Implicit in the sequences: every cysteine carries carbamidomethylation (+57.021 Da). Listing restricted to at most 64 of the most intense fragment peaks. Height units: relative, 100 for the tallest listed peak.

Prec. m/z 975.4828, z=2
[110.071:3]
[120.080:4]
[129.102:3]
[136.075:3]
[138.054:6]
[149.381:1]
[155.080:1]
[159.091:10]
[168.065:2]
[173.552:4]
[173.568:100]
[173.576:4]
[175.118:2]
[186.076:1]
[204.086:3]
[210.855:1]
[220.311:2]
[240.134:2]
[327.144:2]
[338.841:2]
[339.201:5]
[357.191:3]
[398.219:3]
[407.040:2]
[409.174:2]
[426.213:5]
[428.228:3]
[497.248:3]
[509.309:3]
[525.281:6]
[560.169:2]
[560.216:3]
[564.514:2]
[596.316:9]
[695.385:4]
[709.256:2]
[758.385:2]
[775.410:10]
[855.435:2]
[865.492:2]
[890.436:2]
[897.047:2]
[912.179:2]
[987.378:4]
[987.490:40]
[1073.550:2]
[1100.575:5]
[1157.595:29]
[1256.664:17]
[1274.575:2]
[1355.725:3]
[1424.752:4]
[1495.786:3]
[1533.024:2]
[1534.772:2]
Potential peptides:
1. AVWAS(+79.97)VVGLPDNELMLR (very strong)
PTMs: phosphorylation on S5
Molecular formula: C84H137N22O27PS
Precursor error: +1.5 ppm
Intensity explained: 43%
Precursor neutral mass: 1948.951 Da
Peaks accounted for:
imm W 159.09
y1 175.12
b3 357.19
b4 428.23
b5-H3PO4 497.25
b6-H3PO4 596.32
b7-H3PO4 695.39
y6-NH3 758.39
y6 775.41
b9-H3PO4 865.49
y7 890.44
y8 987.49
y9 1100.58
y10 1157.60
y11 1256.66
y12 1355.73
y13-H3PO4 1424.75
y14-H3PO4 1495.79

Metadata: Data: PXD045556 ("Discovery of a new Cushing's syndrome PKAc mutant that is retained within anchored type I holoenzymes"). The study covers Escherichia coli and Homo sapiens. This study characterises a Cushing's syndrome driver mutation in the PKA catalytic subunit (PKAc W196G). These runs measure autophosphorylation of wild-type and W196G PKAc proteins purified from E. coli, comparing tryptic digests of the two forms by quantitative mass spectrometry. Conditions of this sample: material: purified recombinant PKA catalytic subunit; genotype: PKAc W196G; method: nano-LC C18, Orbitrap Fusion, HCD DDA.